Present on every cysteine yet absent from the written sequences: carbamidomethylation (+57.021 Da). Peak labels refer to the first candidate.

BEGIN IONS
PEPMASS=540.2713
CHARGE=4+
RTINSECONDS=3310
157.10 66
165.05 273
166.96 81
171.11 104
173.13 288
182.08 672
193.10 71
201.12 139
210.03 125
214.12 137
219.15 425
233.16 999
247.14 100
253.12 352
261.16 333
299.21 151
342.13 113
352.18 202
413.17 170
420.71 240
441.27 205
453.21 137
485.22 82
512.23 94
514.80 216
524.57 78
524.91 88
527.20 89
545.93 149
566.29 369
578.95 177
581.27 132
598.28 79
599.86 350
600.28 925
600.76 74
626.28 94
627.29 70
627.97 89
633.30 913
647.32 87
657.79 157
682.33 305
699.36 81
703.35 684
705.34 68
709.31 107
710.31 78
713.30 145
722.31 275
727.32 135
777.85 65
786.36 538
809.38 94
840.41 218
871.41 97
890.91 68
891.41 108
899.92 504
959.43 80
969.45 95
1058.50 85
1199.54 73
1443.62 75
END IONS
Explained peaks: internal-VG (157.10) | internal-GI (171.11) | y1 (182.08) | internal-VGG (214.12) | internal-FV-CO (219.15) | a2 (233.16) | internal-FV (247.14) | b2 (261.16) | internal-GIK (299.21) | y5²⁺ (352.18) | y6²⁺ (420.71) | y3 (453.21) | y12³⁺ (524.57) | y12³⁺ 13C (524.91) | y4 (566.29) | y14³⁺ (581.27) | y16³⁺ (633.30) | y10²⁺ (657.79) | y17³⁺ (682.33) | y5 (703.35) | y11-H2O²⁺ (713.30) | y11²⁺ (722.31) | y12-NH3²⁺ (777.85) | y12²⁺ (786.36) | y6 (840.41) | y14²⁺ (871.41) | y15-H2O²⁺ (890.91) | y15-NH3²⁺ (891.41) | y15²⁺ (899.92) | y7 (969.45) | y9 (1199.54) | y11 (1443.62)
Match: LFVGGIKEDTEEHHLRDY, about even, 50%; alternatively IFVGGIKEDTEEHHLRDY, about even, 50%
Measured neutral mass: 2157.056 Da

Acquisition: Sample from Homo sapiens. Recorded for this sample: material: lung tissue; clinical group: adjacent non-malignant lung tissue; method: nanoLC-MS/MS, Q Exactive Plus, data-dependent, label-free. Precursors were fragmented using HCD.